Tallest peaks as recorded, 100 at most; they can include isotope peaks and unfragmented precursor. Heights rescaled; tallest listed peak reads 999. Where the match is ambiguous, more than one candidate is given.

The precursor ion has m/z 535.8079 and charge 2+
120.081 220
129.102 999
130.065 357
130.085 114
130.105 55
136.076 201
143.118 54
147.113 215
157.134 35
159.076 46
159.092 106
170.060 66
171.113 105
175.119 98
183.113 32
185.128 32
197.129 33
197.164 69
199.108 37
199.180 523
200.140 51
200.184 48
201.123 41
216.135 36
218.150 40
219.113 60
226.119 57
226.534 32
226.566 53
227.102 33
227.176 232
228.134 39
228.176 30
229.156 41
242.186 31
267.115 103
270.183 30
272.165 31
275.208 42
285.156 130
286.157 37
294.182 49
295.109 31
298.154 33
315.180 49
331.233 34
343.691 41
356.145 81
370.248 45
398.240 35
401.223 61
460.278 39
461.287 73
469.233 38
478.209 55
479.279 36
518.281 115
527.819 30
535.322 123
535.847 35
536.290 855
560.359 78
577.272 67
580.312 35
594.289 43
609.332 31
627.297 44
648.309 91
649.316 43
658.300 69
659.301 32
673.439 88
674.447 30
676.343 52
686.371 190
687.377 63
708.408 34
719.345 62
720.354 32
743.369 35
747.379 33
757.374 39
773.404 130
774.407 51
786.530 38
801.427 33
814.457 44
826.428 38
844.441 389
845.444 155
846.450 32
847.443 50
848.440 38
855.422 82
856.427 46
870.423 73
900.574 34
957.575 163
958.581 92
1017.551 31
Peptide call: LLASPEELAK
Assignment confidence: almost certain
PTMs: none | Elemental formula: C48H83N11O16 | Precursor error: -0.6 ppm | Share of listed intensity explained: 40% | Bond coverage: 7 of 9 | Protein match: Replication restart protein PriA (priA, H9UED1) | Position in protein: 180-189 | Species: Fervidobacterium pennivorans | Measured neutral mass: 1069.601 Da | Stretches of unproven order: P5-E6
Explained peaks: 129.10 -> y1-H2O; 130.09 -> y1-NH3; 130.11 -> y1-H2O 13C; 147.11 -> y1; 199.18 -> a2; 200.14 -> y2-H2O; 200.18 -> a2 13C; 201.12 -> y2-NH3; 218.15 -> y2; 227.18 -> b2; 228.18 -> b2 13C; 331.23 -> y3; 343.69 -> y6^2+; 356.15 -> internal PEE; 460.28 -> y4; 469.23 -> internal PEEL; 686.37 -> y6; 687.38 -> y6 13C; 773.40 -> y7; 774.41 -> y7 13C; 826.43 -> y8-H2O; 844.44 -> y8; 845.44 -> y8 13C; 846.45 -> y8 13C2
Probably co-isolated: IGNLIVWKK [z=2] - 171.11 -> b2; 275.21 -> y2; 285.16 -> b3; 398.24 -> b4; 461.29 -> y3; 560.36 -> y4; 673.44 -> y5

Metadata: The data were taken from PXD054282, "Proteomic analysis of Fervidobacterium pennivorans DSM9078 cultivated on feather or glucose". The sample analysed here came from Fervidobacterium pennivorans DSM 9078. Conditions of this sample: strain: DSM 9078; genome: CP003260. Proteins were digested with trypsin. Instrument for these spectra: Orbitrap Exploris 480.